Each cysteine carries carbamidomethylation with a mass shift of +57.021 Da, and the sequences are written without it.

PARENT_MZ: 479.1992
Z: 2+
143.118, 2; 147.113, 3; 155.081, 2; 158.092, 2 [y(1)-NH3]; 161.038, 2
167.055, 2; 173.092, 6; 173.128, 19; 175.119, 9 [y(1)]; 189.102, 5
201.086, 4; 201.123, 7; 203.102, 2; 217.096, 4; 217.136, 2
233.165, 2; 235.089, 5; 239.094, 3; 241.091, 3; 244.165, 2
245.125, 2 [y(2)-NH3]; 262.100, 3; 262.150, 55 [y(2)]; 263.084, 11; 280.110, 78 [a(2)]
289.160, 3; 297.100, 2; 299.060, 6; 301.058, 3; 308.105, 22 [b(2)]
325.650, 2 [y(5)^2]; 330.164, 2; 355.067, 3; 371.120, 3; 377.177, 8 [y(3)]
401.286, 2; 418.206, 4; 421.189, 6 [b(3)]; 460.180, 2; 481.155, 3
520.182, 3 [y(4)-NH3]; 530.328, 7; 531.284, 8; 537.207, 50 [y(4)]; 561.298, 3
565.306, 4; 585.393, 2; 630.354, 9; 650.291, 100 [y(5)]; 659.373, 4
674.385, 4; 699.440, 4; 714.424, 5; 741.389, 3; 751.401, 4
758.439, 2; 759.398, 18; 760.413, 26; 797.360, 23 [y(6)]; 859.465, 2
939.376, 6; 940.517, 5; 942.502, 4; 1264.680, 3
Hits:
1) CFLCDSR	85%
2) CFICDSR	10%
PTMs: only the fixed ones
Calculated monoisotopic mass: 956.3844 Da
Error: -0.6 ppm
Bonds covered: 6 of 6

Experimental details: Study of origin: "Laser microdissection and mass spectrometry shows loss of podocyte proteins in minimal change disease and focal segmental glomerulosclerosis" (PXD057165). Sample species: Homo sapiens. Recorded for this sample: material: kidney glomeruli (laser-microdissected, FFPE biopsy); clinical group: membranous nephropathy. Proteins were subjected to digestion with trypsin. Measured on Q Exactive.